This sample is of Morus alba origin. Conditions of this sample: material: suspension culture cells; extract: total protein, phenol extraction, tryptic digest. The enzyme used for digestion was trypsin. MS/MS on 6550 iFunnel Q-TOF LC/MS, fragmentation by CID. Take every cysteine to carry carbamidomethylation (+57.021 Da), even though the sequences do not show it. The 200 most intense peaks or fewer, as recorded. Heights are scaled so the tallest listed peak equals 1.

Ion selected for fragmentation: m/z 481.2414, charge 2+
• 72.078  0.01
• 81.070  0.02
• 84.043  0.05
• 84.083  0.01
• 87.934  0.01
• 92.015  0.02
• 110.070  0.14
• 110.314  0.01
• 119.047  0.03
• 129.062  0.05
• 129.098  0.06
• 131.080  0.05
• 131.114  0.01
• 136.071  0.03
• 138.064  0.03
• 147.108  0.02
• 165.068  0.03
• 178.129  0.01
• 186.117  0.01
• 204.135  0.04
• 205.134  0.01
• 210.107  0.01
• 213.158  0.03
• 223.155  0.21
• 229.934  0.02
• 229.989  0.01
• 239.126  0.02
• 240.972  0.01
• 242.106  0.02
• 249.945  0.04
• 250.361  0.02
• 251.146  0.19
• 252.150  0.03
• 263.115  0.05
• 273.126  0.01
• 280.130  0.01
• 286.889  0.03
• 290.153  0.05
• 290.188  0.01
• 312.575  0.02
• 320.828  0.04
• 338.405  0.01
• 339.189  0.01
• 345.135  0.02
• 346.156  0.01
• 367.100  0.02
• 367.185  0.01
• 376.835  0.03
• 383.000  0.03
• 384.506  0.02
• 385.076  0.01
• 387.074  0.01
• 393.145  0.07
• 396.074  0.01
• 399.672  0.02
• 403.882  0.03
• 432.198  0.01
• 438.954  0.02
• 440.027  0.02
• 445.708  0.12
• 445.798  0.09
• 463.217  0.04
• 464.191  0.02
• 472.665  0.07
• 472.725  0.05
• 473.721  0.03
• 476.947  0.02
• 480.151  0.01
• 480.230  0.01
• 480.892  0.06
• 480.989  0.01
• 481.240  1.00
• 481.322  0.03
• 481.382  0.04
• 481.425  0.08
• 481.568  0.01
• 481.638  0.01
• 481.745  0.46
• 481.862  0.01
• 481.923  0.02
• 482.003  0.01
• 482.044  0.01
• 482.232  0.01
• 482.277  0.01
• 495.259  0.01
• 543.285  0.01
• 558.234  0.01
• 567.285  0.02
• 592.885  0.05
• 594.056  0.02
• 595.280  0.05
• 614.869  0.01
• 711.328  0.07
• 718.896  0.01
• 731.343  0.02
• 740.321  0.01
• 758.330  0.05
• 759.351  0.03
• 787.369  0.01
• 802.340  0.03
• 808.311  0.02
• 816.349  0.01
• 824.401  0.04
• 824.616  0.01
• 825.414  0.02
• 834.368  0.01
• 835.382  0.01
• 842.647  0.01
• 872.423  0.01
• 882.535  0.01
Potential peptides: {"HLSEQYGK": 0.98}
Molecular formula: C42H64N12O14
Precursor error: +1.8 ppm
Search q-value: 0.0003
Ion assignments: 481.240 p 2+ | 223.155 a2 | 251.146 b2 | 110.070 imm(H) | 711.328 y6 | 595.280 b5 | 84.043 imm(E-H2O) | 472.725 p-NH3 2+ | 758.330 b6 | 204.135 y2 | 824.401 y7 | 252.150 b2 isotope | 399.672 b7-NH3 2+ | 567.285 a5 | 740.321 b6-H2O | 495.259 y4